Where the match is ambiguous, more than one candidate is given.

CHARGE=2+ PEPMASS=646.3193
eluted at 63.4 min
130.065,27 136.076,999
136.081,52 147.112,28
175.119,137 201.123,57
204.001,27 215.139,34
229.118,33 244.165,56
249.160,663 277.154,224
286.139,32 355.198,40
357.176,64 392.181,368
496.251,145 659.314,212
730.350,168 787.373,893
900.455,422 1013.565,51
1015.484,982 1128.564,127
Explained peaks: immonium Y = 136.08, y9 = 1015.48, y7 = 787.37, a2 = 249.16, y8 = 900.46, b3 = 392.18, b2 = 277.15, y5 = 659.31, y6 = 730.35, y4 = 496.25, y1 = 175.12, y10 = 1128.56, int(DLGA) = 357.18, int(LD-CO) = 201.12, int(LD) = 229.12, int(DLG) = 286.14
ID: YLDLGAYYSAR
Conf.: 99%
Modified residues: none; Calculated mass: 1290.6245 Da; Precursor mass error: -0.3 ppm; Backbone bonds with an ion: 8 of 10; Protein: NADH dehydrogenase [ubiquinone] 1 beta subcomplex subunit 10 (Ndufb10, Q9DCS9); Protein positions: 143-153; Protein's organism: Mus musculus; Observed mass: 1290.624 Da

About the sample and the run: Sample origin: Mus musculus. Conditions of this sample: material: soleus muscle fiber sarcoplasm, laser-microdissected; extract: tryptic digest. The peptides result from digestion with trypsin. Recorded on Q Exactive.